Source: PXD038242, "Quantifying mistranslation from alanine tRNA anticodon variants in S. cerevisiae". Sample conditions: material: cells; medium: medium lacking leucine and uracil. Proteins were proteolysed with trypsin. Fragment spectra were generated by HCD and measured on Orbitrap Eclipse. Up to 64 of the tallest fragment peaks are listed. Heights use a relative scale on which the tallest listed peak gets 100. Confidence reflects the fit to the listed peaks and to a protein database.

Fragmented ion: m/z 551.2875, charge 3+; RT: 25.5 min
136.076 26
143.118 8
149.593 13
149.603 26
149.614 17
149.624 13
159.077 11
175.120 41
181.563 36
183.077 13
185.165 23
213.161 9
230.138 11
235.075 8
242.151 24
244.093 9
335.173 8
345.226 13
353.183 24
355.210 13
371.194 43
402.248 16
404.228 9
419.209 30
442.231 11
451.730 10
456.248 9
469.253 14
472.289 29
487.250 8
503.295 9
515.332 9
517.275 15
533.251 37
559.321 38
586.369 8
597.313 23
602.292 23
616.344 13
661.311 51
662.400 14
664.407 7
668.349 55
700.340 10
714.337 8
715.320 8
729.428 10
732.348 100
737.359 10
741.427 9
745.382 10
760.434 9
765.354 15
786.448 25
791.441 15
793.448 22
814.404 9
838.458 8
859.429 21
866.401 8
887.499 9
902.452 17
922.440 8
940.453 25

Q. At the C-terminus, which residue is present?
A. Arginine [R].

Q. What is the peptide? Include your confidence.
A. RPSSSSYTGK(ac)SPLSR
Conf.: confident

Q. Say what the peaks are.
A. 136.076 is imm Y; 143.118 is imm K(ac); 175.120 is y1; 472.289 is y4; 517.275 is y9-NH3++; 559.321 is y5; 602.292 is b6; 729.428 is y6; 737.359 is a7; 765.354 is b7; 786.448 is y7; 866.401 is b8; 887.499 is y8

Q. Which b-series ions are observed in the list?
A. b6, b7 and b8.